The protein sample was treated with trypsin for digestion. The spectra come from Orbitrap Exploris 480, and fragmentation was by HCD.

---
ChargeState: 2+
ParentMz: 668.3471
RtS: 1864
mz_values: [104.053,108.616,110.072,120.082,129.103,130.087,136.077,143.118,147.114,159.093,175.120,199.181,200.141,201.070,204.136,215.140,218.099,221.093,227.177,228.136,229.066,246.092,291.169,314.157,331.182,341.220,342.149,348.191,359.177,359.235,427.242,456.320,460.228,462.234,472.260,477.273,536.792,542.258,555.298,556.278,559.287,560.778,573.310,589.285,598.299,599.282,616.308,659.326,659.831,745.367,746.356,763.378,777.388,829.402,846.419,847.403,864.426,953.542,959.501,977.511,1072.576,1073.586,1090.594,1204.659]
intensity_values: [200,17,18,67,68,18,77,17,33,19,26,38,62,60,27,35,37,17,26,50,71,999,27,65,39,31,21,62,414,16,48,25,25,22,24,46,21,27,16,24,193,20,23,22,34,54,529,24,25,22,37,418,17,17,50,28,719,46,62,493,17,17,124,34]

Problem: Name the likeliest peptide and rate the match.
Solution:
#1 MNILTFGPNGSGK: confident

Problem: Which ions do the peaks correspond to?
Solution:
b2 246.092
y9 864.426
y7 616.308
y10 977.511
y8 763.378
b3 359.177
M immonium 104.053
y6 559.287
y11 1090.594
b2-NH3 229.066
y1-H2O 129.103
F immonium 120.082
y10-H2O 959.501
y4 348.191
NI-CO internal 200.141
y7-NH3 599.282
NI internal 228.136
y9-H2O 846.419
a3 331.182
IL-CO internal 199.181
y8-NH3 746.356
a2 218.099
LT internal 215.140
y7-H2O 598.299
y1 147.114
NIL internal 341.220
y9-NH3 847.403
y2 204.136
y6-NH3 542.258
y3 291.169
IL internal 227.177
precursor-NH3^2 659.831
b4 472.260
b5-NH3 556.278
b5 573.310
y8-H2O 745.367
y5 462.234
y11-H2O^2 536.792
b3-NH3 342.149
y1-NH3 130.087
y11-H2O 13C 1073.586
y11-H2O 1072.576
b5-H2O 555.298

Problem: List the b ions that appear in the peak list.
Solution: b2, b3, b4 and b5.

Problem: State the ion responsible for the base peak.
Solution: m/z 246.092 is labelled b2, which refers to the first 2 residues (MN), charge 1+.